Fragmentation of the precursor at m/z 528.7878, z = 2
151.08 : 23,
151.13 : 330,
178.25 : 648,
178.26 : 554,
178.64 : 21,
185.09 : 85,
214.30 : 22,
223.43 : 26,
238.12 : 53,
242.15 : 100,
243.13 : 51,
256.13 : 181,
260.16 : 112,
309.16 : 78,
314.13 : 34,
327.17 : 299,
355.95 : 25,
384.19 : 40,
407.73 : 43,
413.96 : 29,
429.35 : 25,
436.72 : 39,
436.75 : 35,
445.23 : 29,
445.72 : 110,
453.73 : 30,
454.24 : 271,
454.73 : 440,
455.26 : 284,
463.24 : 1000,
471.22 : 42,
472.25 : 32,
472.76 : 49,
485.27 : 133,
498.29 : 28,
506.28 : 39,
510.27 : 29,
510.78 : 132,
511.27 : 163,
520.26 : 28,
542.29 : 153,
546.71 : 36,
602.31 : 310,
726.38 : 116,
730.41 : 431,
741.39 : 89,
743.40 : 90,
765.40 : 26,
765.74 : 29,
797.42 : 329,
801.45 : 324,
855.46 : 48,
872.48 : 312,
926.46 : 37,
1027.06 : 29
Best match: SPAAKSPSAQL (0.99)
Calculated monoisotopic mass: 1055.5611 Da
Mass error: -0.1 ppm
Bond coverage: 9 of 10
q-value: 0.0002
Taxon: Homo sapiens
Measured neutral mass: 1055.561 Da
Residues whose order the peaks leave open: P7-S8
Fragment annotation:
m/z 463.24: b10^2
m/z 454.73: b10-NH3^2
m/z 730.41: y7
m/z 797.42: b9
m/z 801.45: y8
m/z 872.48: y9
m/z 602.31: y6
m/z 327.17: b4
m/z 455.26: b5
m/z 454.24: b10-H2O^2
m/z 256.13: b3
m/z 542.29: b6
m/z 485.27: y10^2
m/z 726.38: b8
m/z 260.16: y2
m/z 242.15: y2-H2O
m/z 185.09: b2
m/z 309.16: b4-H2O
m/z 238.12: b3-H2O
m/z 243.13: y2-NH3
m/z 855.46: y9-NH3
m/z 384.19: int PSAQ
m/z 436.75: y9^2

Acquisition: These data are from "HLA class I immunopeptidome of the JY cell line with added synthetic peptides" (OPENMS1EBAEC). Sample origin: Homo sapiens. Sample conditions: strain: JY cell line. There was no protease digestion in this experiment. Fragmentation by CID.